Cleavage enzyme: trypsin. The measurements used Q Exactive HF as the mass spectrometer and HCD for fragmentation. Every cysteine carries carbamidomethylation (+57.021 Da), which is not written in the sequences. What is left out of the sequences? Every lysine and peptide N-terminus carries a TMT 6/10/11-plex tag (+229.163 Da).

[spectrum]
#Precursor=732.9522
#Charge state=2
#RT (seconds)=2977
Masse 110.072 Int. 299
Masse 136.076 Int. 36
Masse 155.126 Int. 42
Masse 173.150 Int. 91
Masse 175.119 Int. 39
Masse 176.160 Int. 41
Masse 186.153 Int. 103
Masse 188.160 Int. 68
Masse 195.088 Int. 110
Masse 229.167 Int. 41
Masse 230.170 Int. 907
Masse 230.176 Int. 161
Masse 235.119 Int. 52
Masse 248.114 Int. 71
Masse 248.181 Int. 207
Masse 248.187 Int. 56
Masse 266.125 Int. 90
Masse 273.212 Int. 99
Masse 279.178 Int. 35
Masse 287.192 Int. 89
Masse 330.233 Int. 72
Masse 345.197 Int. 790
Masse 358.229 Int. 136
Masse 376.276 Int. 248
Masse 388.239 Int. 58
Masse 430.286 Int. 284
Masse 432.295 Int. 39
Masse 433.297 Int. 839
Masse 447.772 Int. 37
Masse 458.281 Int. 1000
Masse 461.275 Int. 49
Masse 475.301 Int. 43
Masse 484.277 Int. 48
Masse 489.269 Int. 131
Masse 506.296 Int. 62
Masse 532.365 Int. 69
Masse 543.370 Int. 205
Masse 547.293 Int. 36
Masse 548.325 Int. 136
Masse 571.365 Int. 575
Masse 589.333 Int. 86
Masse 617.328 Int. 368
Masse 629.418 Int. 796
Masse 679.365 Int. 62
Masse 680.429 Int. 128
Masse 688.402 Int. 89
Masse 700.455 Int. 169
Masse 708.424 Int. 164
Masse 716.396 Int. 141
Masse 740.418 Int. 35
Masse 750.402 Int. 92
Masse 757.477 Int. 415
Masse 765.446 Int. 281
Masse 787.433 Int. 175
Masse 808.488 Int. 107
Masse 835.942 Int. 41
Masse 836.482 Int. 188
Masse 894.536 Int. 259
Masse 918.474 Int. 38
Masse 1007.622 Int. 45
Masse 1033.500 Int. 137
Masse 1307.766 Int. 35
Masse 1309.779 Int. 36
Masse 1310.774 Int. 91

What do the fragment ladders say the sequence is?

For precursor m/z 732.9522 and charge 2+: neutral mass 1463.890 Da.

y fragments, read from the C-terminus, starting with one water and one proton (19.018):
y1 376.276: +357.258 = K(+229.16)
y2 433.297: +57.021 = G
y3 532.365: +99.068 = V
y4 629.418: +97.053 = P
y5 700.455: +71.037 = A
y6 757.477: +57.022 = G
y7 894.536: +137.059 = H
y8 1007.622: +113.086 = L/I
From the end of the y ladder to the whole peptide (MH+): 457.28 = a gap consistent with D + L/I, or E + V, or M + P, after taking off the terminal +229.16

b ladder from the N-terminus, baseline proton = 1.007:
b1 345.197: +344.190 = D with the terminal +229.16
b2 458.281: +113.084 = L/I
b3 571.365: +113.084 = L/I
b4 708.424: +137.059 = H
b5 765.446: +57.022 = G
b6 836.482: +71.036 = A

For the matched peptide, DLIHGAPVGK, the calculated mass is 1463.887 Da. The ladders do not distinguish L from I.

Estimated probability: 99%
Assignments: 376.276 -> y1, 433.297 -> y2, 532.365 -> y3, 629.418 -> y4, 700.455 -> y5, 757.477 -> y6, 894.536 -> y7, 447.772 -> y7++, 1007.622 -> y8, 345.197 -> b1, 458.281 -> b2, 571.365 -> b3, 708.424 -> b4, 765.446 -> b5, 836.482 -> b6, 430.286 -> a2, 543.370 -> a3, 680.429 -> a4, 808.488 -> a6, 195.088 -> HG internal, 266.125 -> HGA internal, 110.072 -> imm. H, 230.170 -> intact tag